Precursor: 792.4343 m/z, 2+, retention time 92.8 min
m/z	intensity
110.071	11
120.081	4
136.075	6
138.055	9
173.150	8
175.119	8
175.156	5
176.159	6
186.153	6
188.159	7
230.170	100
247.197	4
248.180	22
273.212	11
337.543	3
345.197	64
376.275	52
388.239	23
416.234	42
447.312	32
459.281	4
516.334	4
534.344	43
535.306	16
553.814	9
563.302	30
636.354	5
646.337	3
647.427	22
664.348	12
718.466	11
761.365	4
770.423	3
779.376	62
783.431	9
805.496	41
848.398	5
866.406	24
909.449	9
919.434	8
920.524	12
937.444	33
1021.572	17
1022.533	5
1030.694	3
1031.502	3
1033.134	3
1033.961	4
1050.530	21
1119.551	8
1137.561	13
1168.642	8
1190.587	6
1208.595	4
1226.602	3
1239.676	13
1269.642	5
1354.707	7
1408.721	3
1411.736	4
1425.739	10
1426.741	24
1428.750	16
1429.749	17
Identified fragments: F immonium at 120.081, cleaved tag at 230.170, b1 at 345.197, y1 at 376.275, a2 at 388.239, b2 at 416.234, y2 at 447.312, y3-H2O at 516.334, y3 at 534.344, a3 at 535.306, b3 at 563.302, a4 at 636.354, b4-H2O at 646.337, y4 at 647.427, b4 at 664.348, y5 at 718.466, b5-H2O at 761.365, b5 at 779.376, prec-H2O²⁺ at 783.431, y6 at 805.496, b6-H2O at 848.398, b6 at 866.406, a7 at 909.449, b7-H2O at 919.434, y7 at 920.524, b7 at 937.444, y8 at 1021.572, a8 at 1022.533, b8 at 1050.530, b9-H2O at 1119.551, b9 at 1137.561, y9 at 1168.642, b10-H2O at 1190.587, b10 at 1208.595, y10 at 1239.676
Match: (tmt)-DAFTDSALSAK(tmt)
Probability: 0.99
Mods: a TMT 6/10/11-plex tag on the N-terminus and a TMT 6/10/11-plex tag on K11; Formula: C64[13C]8H116N14[15N]2O23; Theoretical neutral mass: 1582.8608 Da; Precursor mass error: -4.3 ppm; Intensity explained: 77%; Protein's organism: Mus musculus; Observed mass: 1582.854 Da

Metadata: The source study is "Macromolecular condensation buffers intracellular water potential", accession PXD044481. The material is from Mus musculus. Cleaved with trypsin. Run on Q Exactive, fragmented with HCD.